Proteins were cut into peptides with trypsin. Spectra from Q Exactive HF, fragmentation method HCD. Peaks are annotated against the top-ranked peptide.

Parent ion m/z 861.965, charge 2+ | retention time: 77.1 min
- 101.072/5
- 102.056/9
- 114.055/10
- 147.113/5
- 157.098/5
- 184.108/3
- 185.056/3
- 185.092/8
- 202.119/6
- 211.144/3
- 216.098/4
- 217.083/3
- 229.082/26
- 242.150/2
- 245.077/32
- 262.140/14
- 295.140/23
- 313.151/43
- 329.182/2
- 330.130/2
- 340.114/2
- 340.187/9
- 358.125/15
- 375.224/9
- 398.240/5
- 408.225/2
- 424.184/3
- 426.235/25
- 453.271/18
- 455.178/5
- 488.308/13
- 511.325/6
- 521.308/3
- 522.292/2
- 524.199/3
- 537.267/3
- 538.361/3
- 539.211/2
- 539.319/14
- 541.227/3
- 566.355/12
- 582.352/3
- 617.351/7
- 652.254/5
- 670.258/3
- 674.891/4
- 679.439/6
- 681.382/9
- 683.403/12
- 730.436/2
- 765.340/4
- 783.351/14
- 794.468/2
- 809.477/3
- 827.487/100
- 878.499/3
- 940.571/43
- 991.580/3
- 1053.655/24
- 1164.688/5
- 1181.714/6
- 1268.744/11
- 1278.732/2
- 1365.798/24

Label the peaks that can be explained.
101.072 [Q immonium]; 102.056 [E immonium]; 114.055 [b1]; 147.113 [y1]; 157.098 [int PS-CO]; 185.092 [int PS]; 211.144 [int LP]; 216.098 [int SQ]; 217.083 [int DE-CO]; 229.082 [b2]; 242.150 [int QL]; 245.077 [int DE]; 262.140 [y2]; 295.140 [int PSQ-H2O]; 313.151 [int PSQ]; 329.182 [int SQL]; 330.130 [a3]; 340.114 [b3-H2O]; 340.187 [int PLE]; 358.125 [b3]; 375.224 [y3]; 426.235 [int PSQL]; 453.271 [int LPLE]; 455.178 [b4]; 488.308 [y4]; 524.199 [b5-H2O]; 539.319 [int PSQLL]; 566.355 [int PLELI]; 582.352 [y10-H2O²⁺]; 617.351 [y5]; 652.254 [b6-H2O]; 674.891 [y12-NH3²⁺]; 681.382 [int PLELID]; 683.403 [y12²⁺]; 730.436 [y6]; 765.340 [b7-H2O]; 783.351 [b7]; 809.477 [y7-H2O]; 827.487 [y7]; 940.571 [y8]; 1053.655 [y9]; 1164.688 [y10-NH3]; 1181.714 [y10]; 1268.744 [y11]; 1365.798 [y12]

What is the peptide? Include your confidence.
[+42.0106]-ADEPSQLLPLELIDK - high

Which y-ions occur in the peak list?
y1, y2, y3, y4, y5, y6, y7, y8, y9, y10, y11 and y12.

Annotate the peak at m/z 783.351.
m/z 783.351 is assigned as b7, that is, the first 7 residues (ADEPSQL), charge 1+.